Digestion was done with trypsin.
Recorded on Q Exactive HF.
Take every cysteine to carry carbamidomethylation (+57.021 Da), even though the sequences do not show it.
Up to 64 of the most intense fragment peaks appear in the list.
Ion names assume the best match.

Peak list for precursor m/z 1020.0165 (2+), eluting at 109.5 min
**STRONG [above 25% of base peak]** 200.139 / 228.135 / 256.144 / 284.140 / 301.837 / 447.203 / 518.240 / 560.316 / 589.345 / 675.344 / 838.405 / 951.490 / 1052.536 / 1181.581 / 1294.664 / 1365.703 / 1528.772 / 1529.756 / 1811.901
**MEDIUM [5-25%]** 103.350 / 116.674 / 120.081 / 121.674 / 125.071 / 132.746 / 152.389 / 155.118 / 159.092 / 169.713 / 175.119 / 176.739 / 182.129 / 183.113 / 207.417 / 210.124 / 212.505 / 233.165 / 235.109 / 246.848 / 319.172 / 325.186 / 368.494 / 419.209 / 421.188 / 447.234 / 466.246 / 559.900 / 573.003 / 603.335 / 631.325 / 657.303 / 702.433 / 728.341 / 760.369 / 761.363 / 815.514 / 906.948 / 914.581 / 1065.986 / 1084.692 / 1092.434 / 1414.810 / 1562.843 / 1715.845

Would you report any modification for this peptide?
None.

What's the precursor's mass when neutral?
M = (m/z − 1.00728) × 2 = 2038.018 Da.

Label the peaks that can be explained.
W immonium	159.092
y1	175.119
a2	200.139
b2-18	210.124
b2	228.135
int YA	235.109
int PW-28	256.144
int PW	284.140
y3	319.172
b3	325.186
int WYA	421.188
int PWY	447.203
y4	447.234
int PWYA	518.240
y5	560.316
int PWYAL	631.325
b5-17	657.303
y6	675.344
b6-17	728.341
int PWYALE	760.369
y7	838.405
y8	951.490
y9	1052.536
y10	1181.581
y11	1294.664
y12	1365.703
y13	1528.772
y15	1811.901

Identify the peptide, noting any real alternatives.
  QVPWYALETLYDLQSGR: near certain, 99%